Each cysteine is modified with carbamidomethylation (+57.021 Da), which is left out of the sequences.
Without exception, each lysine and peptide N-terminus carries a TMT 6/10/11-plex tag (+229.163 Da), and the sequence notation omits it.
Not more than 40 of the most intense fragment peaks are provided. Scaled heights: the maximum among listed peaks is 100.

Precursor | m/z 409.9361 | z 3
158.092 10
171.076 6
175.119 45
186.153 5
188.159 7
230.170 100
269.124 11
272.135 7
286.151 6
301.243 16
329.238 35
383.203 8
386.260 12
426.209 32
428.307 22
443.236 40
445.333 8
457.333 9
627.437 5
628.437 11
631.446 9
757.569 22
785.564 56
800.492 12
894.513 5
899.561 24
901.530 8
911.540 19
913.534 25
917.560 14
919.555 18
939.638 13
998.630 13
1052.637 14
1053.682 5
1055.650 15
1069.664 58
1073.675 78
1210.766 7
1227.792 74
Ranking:
  VVKPGNR	99%
Modified residues: only the fixed ones | Elemental formula: C49[13C]8H100N14[15N]2O13 | Calculated mass: 1226.7865 Da | Intensity explained: 59% | Cleavages seen: 5 of 6 | Precursor neutral mass: 1226.786 Da | Order not shown by the fragments: P4-G5
Identified fragments: [(175.119, "y1+"), (443.236, "y4+"), (800.492, "y5+"), (899.561, "y6+"), (329.238, "b1+"), (428.307, "b2+"), (785.564, "b3+"), (939.638, "b5+"), (1053.682, "b6+"), (158.092, "y1-NH3+"), (272.135, "y2-NH3+"), (426.209, "y4-NH3+"), (301.243, "a1+"), (757.569, "a3+"), (1227.792, "prec+"), (269.124, "int. PGN"), (230.170, "cleaved tag")]

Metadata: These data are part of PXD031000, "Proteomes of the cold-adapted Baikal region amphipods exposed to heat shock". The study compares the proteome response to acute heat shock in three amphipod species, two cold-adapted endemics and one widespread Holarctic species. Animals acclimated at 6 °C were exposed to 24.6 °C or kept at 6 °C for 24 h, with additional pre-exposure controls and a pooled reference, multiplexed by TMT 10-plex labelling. Sample details: organism: Eulimnogammarus cyaneus; material: whole body; mixed conditions: heat shock (24.6 °C, 24 h), control 6 °C before and after exposition, pooled reference. Protease used: trypsin. Spectrometer: Q Exactive. The software merged each recognised isotope cluster into one peak at charge 1.